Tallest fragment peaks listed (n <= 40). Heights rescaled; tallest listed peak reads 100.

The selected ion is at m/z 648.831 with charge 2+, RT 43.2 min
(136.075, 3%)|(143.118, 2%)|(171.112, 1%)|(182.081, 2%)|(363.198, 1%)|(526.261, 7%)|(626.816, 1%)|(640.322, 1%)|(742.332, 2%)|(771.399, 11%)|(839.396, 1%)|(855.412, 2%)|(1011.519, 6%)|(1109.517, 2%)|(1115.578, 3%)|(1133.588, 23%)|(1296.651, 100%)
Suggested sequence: AVDRLTDTSRY
ID confidence: very high
Chemical formula: C54H89N17O20
Calculated monoisotopic mass: 1295.6470 Da
Intensity explained: 85%
From protein: Tubulin polymerization-promoting protein family member 3 (TPPP3, Q9BW30)
Identified fragments: {"182.081": "y1", "526.261": "y4", "742.332": "y6", "855.412": "y7", "1011.519": "y8", "171.112": "b2", "771.399": "b7", "1115.578": "b10", "1109.517": "y9-NH3", "143.118": "a2", "640.322": "precursor-NH3++", "1296.651": "precursor", "136.075": "immonium Y"}

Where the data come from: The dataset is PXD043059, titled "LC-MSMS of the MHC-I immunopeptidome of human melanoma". The sample was obtained from Homo sapiens. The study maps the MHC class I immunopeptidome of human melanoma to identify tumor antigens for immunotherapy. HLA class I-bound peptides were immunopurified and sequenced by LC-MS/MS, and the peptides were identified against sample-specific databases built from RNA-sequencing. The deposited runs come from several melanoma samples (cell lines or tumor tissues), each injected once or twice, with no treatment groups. Conditions of this sample: extract: MHC class I immunoprecipitated peptides. Was there a digestion step? No, the peptides were measured without protease treatment. The measurements were made on orbitrap.